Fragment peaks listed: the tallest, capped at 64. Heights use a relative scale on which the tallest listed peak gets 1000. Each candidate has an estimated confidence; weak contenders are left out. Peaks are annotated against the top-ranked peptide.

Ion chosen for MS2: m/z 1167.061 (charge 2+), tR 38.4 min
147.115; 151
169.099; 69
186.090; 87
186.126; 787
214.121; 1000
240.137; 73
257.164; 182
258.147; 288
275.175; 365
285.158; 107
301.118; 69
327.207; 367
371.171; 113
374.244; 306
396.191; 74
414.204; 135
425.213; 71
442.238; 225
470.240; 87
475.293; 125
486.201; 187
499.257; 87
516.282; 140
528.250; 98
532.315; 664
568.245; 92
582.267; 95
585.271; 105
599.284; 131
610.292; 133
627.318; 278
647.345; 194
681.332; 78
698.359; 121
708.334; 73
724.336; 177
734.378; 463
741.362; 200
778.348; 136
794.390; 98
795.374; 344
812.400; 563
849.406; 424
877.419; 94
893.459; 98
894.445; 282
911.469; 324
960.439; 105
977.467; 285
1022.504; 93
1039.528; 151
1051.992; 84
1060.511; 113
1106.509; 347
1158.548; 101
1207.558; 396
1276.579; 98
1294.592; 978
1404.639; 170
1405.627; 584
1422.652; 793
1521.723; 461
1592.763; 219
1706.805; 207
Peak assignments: 147.115: y1+, 186.090: GQ internal, 186.126: a2+, 214.121: b2+, 257.164: y2-H2O+, 258.147: y2-NH3+, 275.175: y2+, 285.158: NAV internal, 301.118: DGQ internal, 327.207: b3+, 371.171: GQNA internal, 374.244: y3+, 414.204: LDGQ internal, 425.213: b4-NH3+, 442.238: b4+, 475.293: y4+, 499.257: b5+, 532.315: y5+, 610.292: b6-NH3+, 627.318: b6+, 647.345: y6+, 724.336: b7-NH3+, 734.378: y7+, 741.362: b7+, 794.390: b8-H2O+, 795.374: b8-NH3+, 812.400: b8+, 849.406: y8+, 893.459: b9-H2O+, 894.445: b9-NH3+, 911.469: b9+, 960.439: y9-NH3+, 977.467: y9+, 1022.504: b10-NH3+, 1039.528: b10+, 1051.992: y20-NH3++, 1060.511: y20++, 1106.509: y10+, 1158.548: parent-NH3++, 1207.558: y11+, 1276.579: y12-H2O+, 1294.592: y12+, 1404.639: y13-H2O+, 1405.627: y13-NH3+, 1422.652: y13+, 1521.723: y14+, 1592.763: y15+, 1706.805: y16+
Top candidate: NVLDGQNAVQSTEQDSN[Deamidated]GTVQK
P(correct): 99%
PTMs: deamidation on N17
Matched intensity: 89%
Cleavages seen: 20 of 21

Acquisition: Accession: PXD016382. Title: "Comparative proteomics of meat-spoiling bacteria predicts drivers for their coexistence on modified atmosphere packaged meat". Sample details: material: bacterial cells; medium: meat simulation medium; time: exponential growth phase. For digestion, trypsin was used. Instrument = Q Exactive HF-X; fragmentation = HCD.